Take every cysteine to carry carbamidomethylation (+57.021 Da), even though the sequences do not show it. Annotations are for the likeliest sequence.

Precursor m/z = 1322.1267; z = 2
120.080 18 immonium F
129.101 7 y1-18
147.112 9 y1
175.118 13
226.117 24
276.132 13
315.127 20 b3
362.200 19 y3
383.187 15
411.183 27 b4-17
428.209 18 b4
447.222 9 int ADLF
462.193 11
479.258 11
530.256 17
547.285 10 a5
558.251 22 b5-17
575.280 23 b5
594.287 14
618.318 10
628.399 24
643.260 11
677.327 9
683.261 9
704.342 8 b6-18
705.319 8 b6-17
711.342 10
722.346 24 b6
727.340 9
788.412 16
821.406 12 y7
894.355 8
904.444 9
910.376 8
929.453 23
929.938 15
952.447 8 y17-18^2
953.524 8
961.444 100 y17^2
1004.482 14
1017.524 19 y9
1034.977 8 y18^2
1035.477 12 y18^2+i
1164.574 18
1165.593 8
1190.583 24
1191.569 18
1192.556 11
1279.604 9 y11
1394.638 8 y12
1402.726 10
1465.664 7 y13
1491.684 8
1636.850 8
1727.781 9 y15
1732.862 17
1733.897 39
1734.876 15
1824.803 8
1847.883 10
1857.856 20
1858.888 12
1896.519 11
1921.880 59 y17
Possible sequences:
- QADLFFPPDFADDFPVAM[Oxidation]QISQK (prob. 0.90)
Formula: C122H175N27O37S | Precursor mass error: +1.0 ppm | Cleavages seen: 12 of 22 | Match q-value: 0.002 | Source protein: Clathrin heavy chain (AXG93_2402s1260, A0A176VTJ1) | Location: 260-282 | Precursor neutral mass: 2642.239 Da

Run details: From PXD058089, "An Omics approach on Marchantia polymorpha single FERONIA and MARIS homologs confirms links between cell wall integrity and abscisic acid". Sample source (organism): Marchantia polymorpha. Sample details: run type: fraction series; material: thallus with rhizoids; pooled conditions: Tak-1, Tak-2, Mpfer-1, Mpmri-1; extract: strong cation exchange fractionation; fraction: SCX fraction 5. Proteins were subjected to digestion with trypsin. Tandem mass spectra were obtained on Q Exactive Plus by means of HCD fragmentation.